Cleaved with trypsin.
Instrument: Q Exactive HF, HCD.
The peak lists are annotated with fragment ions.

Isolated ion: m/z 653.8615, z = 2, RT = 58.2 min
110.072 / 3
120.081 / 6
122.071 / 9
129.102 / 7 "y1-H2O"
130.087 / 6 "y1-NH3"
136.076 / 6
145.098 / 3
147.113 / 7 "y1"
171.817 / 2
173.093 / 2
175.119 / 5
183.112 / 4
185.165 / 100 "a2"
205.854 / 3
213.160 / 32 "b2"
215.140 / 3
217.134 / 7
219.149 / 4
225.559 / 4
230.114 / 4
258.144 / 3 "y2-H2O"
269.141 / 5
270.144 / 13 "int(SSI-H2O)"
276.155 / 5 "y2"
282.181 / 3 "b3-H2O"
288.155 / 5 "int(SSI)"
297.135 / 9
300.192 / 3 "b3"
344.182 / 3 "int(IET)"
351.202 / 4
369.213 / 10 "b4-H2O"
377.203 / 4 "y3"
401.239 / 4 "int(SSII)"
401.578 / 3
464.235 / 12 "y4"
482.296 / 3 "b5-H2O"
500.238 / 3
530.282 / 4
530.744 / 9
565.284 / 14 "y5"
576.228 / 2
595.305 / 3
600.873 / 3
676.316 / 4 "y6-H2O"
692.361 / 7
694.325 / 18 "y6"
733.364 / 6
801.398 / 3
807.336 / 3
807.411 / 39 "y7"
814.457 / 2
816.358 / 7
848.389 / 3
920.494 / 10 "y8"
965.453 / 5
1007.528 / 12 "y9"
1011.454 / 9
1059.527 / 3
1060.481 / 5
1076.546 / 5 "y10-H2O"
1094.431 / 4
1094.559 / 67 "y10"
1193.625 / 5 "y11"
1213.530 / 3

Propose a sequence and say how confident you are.
1. LVSSIIETSTEK, very strong

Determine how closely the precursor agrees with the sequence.
theoretical_mz=653.8587; error=+4.3 ppm.

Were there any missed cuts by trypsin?
No, none.